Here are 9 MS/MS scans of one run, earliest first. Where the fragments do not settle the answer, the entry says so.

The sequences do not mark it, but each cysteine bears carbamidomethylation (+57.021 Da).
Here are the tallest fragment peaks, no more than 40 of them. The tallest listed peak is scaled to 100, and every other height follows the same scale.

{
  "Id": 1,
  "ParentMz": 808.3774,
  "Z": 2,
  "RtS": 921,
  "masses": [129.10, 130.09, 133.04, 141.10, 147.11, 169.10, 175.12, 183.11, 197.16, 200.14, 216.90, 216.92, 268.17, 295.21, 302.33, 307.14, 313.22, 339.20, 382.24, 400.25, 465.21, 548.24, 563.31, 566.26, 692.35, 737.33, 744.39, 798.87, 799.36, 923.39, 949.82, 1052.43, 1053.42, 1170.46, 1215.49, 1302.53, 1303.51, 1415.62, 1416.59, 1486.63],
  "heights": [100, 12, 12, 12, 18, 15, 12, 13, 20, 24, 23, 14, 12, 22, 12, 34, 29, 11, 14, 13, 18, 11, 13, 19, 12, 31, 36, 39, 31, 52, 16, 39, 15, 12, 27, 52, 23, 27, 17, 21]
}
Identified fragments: y1-H2O (129.10), y1-NH3 (130.09), imm C(cam) (133.04), y1 (147.11), b2-NH3 (183.11), b2 (200.14), b3-H2O (295.21), y2 (307.14), b3 (313.22), b4-H2O (382.24), b4 (400.25), y4 (465.21), y5-H2O (548.24), b5 (563.31), y5 (566.26), b6 (692.35), y7 (737.33), p-H2O²⁺ (798.87), p-NH3²⁺ (799.36), y9 (923.39), y10 (1052.43), y11 (1215.49), y12 (1302.53), y13 (1415.62), y14 (1486.63)
Peptide matches:
1) KALSYEGEGNTGTCK via the M+1 peak 99%
Monoisotopic mass: 1613.7355 Da
Stretches of unproven order: G7-E8, G9-N10, G12-T13

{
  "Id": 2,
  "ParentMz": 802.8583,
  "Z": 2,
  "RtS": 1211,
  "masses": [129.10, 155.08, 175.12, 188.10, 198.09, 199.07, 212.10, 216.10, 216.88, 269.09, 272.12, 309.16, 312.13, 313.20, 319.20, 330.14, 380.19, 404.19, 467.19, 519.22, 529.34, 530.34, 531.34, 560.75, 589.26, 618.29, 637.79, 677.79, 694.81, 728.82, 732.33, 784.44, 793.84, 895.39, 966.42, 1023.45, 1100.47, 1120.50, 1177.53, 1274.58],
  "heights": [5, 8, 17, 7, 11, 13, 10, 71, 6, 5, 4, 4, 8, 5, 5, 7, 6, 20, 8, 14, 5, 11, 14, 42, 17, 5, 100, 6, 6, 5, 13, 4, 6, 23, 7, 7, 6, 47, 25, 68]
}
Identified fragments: int(PG) (155.08), y1 (175.12), a2 (188.10), b2-H2O (198.09), b2-NH3 (199.07), int(NP) (212.10), b2 (216.10), int(PGPG) (309.16), b3-H2O (312.13), b3 (330.14), int(PGPGA) (380.19), y3 (404.19), b5-NH3 (467.19), y4 (519.22), y10²⁺ (560.75), y11²⁺ (589.26), y5 (618.29), y12²⁺ (637.79), y13²⁺ (694.81), y6 (732.33), p-NH3²⁺ (793.84), y7 (895.39), y8 (966.42), y9 (1023.45), y10 (1120.50), y11 (1177.53), y12 (1274.58)
Peptide matches:
1) NTNPGPGAYNVDNDR via the M+1 peak 99%
Monoisotopic mass: 1602.7023 Da
Stretches of unproven order: N1-T2, N13-D14

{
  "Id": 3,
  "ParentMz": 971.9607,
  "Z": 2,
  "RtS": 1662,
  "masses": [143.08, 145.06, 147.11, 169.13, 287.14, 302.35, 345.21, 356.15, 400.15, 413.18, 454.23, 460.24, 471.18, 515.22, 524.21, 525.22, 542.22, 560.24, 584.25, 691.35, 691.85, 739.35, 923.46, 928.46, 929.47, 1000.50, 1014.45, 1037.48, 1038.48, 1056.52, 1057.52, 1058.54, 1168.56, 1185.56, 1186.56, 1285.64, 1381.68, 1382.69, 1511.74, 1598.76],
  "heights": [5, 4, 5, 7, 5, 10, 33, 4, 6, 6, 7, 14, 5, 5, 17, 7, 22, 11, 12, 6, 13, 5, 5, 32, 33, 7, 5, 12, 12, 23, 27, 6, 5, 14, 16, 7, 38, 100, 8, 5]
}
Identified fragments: b2 (143.08), y1 (147.11), b4 (287.14), y3 (345.21), b6-H2O (413.18), int(PVEGA) (454.23), y4 (460.24), b7-H2O (542.22), b7 (560.24), int(PEEID) (584.25), y13²⁺ (691.35), y13²⁺ iso1 (691.85), y8 (928.46), y8 iso1 (929.47), y10 (1056.52), y10 iso1 (1057.52), y11 (1185.56), y11 iso1 (1186.56), y13 (1381.68), y13 iso1 (1382.69)
Peptide matches:
1) AAGSGSEPVEGAPEEIDPTK via the M+2 peak 90%
Monoisotopic mass: 1939.9011 Da
Stretches of unproven order: G3-S4, G5-E7, P8-V9, G11-A12, P13-I16, P18-T19

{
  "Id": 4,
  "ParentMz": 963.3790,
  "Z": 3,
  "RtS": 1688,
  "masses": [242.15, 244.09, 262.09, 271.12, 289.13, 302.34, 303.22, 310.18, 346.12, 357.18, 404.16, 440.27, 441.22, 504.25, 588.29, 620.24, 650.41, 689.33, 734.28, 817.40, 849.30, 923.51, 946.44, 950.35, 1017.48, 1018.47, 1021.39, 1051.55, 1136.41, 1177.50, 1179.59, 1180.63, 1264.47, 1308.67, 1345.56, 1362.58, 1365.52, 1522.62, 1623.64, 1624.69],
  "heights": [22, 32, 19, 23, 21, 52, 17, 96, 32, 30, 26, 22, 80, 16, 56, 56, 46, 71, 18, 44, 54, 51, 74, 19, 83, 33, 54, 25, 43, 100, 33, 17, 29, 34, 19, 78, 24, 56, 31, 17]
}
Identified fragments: int(DQ) (244.09), int(TC) (262.09), b2-H2O (271.12), b2 (289.13), y2 (310.18), int(CGQ) (346.12), b3 (404.16), y3 (441.22), y4 (588.29), b5 (620.24), y5 (689.33), b7 (734.28), y6 (817.40), b8 (849.30), y7 (946.44), b9 (950.35), y8 (1017.48), b10 (1021.39), b11 (1136.41), y9 (1177.50), b12 (1264.47), y11-NH3 (1345.56), y11 (1362.58), b13 (1365.52), y12 (1522.62), y13 (1623.64)
Peptide matches:
1) CKDTDGGDTADQTCGQCAEQTFMYK via the M+1 peak 99%
Monoisotopic mass: 2886.1201 Da
Stretches of unproven order: C1-K2, T4-D5, G15-Q16, Y24-K25

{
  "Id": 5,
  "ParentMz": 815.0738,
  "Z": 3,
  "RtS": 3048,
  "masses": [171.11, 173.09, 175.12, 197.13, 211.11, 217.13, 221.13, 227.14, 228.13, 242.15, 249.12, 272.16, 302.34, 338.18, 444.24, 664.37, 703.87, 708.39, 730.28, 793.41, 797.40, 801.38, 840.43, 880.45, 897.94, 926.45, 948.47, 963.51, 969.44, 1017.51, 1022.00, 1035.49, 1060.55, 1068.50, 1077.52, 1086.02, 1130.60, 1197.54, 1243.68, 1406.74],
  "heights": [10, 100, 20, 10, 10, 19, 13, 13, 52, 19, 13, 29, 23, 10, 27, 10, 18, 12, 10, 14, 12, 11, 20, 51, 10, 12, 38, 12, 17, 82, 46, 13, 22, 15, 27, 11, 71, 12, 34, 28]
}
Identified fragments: int(AV) (171.11), b2 (173.09), y1 (175.12), int(FT-CO) (221.13), int(VQ) (228.13), int(FT) (249.12), b3 (272.16), y2 (338.18), y5 (664.37), y11²⁺ (703.87), y6 (793.41), y13²⁺ (840.43), y7 (880.45), y14²⁺ (897.94), y15²⁺ (948.47), y8 (1017.51), y16²⁺ (1022.00), y17-NH3²⁺ (1077.52), y17²⁺ (1086.02), y9 (1130.60), y10 (1243.68), y11 (1406.74)
Peptide matches:
1) TAVQFTDSWYILHSENVLYR via the M+1 peak 99%
Monoisotopic mass: 2441.2016 Da
Stretches of unproven order: T1-A2, S8-W9, N16-L18

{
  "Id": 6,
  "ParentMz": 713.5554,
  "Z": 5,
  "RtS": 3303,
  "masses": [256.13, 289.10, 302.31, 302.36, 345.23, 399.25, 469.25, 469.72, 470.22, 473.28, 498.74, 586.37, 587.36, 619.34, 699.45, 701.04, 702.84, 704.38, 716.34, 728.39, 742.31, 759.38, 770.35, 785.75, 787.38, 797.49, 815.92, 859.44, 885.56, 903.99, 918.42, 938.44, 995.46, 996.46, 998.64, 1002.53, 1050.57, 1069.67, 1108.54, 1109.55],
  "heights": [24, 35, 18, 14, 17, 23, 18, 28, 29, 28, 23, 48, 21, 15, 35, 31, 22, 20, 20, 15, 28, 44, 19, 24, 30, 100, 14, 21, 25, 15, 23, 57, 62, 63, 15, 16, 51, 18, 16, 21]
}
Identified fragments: int(PGT) (256.13), y3 (345.23), y4 (473.28), y5 (586.37), y6 (699.45), b6 (716.34), a7 (759.38), b7-NH3 (770.35), y21³⁺ (785.75), b7 (787.38), y8 (885.56), b8 (918.42), y9 (998.64), y18²⁺ (1050.57), y10 (1069.67)
Peptide matches:
1) ANKECIAMCQPGTPWENVHMHALSVILQGLR via the M+3 peak 85%
2) anything else 15%
Monoisotopic mass: 3559.7309 Da
Stretches of unproven order: A1-I6, C9-Q10, P11-T13, P14-H21, S24-V25, G29-R31

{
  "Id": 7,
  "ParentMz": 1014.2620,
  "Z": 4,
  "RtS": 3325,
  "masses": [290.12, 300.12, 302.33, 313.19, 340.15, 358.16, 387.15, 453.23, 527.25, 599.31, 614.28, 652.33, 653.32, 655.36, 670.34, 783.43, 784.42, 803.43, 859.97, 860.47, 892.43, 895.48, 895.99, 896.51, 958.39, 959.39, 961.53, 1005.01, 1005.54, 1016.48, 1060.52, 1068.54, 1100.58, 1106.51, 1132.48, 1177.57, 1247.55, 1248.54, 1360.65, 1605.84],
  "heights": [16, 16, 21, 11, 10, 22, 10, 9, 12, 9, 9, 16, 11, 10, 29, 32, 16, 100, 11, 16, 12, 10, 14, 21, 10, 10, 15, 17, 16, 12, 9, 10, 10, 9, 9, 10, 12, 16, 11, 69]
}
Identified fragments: int(SMA) (290.12), int(PSD) (300.12), int(LQA) (313.19), b3-H2O (340.15), b3 (358.16), int(SPSD) (387.15), b4-H2O (453.23), int(PSDVQ) (527.25), b5 (599.31), int(PSDVQS) (614.28), b6-H2O (652.33), b6-NH3 (653.32), b6 (670.34), b7 (783.43), y14²⁺ (803.43), y15²⁺ (859.97), y15²⁺ iso1 (860.47), y16²⁺ (895.48), b8 (896.51), y8 (961.53), y19²⁺ (1068.54), y14 (1605.84)
Peptide matches:
1) EEVLQAIISNGFESPSDVQSMAIPPALEHKDVICQAK via the M+3 peak 75%
2) EEVLQAIISN[+0.9840]GFESPSDVQSMAIPPALEHKDVICQAK via the M+2 peak 15%
The extra dalton could be deamidation or an isotope peak.

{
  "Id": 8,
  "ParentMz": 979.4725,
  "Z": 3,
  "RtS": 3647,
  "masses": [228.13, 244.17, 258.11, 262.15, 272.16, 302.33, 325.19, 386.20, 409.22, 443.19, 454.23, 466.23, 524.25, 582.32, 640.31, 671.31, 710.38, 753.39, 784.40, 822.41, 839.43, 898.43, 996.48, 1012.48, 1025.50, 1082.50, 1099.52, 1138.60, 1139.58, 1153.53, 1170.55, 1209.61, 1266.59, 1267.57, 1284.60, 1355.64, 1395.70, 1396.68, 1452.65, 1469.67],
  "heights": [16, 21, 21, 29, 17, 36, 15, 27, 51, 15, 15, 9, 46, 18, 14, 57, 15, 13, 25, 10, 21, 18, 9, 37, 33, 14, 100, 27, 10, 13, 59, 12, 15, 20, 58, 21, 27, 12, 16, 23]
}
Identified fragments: int(IN) (228.13), a3 (244.17), int(QE) (258.11), y2 (262.15), b3 (272.16), int(INP) (325.19), b4 (386.20), y3 (409.22), int(PVQE) (454.23), b5-NH3 (466.23), y4 (524.25), b6 (582.32), int(PVQEW) (640.31), y5 (671.31), b7 (710.38), int(PVQEWI) (753.39), y6 (784.40), b8-NH3 (822.41), b8 (839.43), y7 (898.43), y8 (1012.48), b9 (1025.50), y9-NH3 (1082.50), y9 (1099.52), b10 (1138.60), y10-NH3 (1153.53), y10 (1170.55), b11 (1209.61), y11-H2O (1266.59), y11-NH3 (1267.57), y11 (1284.60), y12 (1355.64), b13 (1395.70), y13-NH3 (1452.65), y13 (1469.67)
Peptide matches:
1) TGINPVQEWIAGEANANASNNLFDFSR via the M+1 peak 99%
Monoisotopic mass: 2934.3896 Da
Protein: Phosphorylase B kinase gamma catalytic chain (QR46_2845, A0A132NT11)
Stretches of unproven order: T1-I3, P5-V6, G12-E13, S26-R27

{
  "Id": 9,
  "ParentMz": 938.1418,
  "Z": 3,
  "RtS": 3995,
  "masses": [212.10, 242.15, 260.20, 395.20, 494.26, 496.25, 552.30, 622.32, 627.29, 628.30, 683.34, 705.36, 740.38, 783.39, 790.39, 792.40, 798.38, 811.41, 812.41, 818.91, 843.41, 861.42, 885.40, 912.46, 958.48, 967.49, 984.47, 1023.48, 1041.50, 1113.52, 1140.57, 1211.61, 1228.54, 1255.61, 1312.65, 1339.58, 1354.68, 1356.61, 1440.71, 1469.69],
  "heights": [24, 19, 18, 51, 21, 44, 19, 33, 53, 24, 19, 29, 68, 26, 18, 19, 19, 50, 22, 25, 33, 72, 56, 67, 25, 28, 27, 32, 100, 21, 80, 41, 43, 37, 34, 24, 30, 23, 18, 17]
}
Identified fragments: y3 (395.20), y4 (496.25), y5 (627.29), y6 (740.38), b7 (790.39), y7 (811.41), b8-H2O (843.41), b8 (861.42), y8 (912.46), b9 (958.48), y9-H2O (1023.48), y9 (1041.50), y10 (1140.57), y11 (1211.61), y12 (1312.65), y13 (1440.71)
Peptide matches:
1) LGFGTWQAPP[+15.9949]EAVQTAVETALMTGYR via the M+2 peak 60%
2) LGFGTWQAP[+15.9949]PEAVQTAVETALMTGYR via the M+2 peak 30%
3) anything else 10%
The peaks do not settle the modification site.

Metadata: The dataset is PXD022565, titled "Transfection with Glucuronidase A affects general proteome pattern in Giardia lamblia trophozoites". Sample organism: Giardia duodenalis assemblage B. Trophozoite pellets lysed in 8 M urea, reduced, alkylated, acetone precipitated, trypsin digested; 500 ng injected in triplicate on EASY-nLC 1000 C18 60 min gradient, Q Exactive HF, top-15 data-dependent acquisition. Recorded for this sample: strain: WBC6; material: trophozoites; genotype: wild type (untransfected); medium: modified TYI-S-33. Digestion enzyme: trypsin. Acquired on Q Exactive HF with HCD.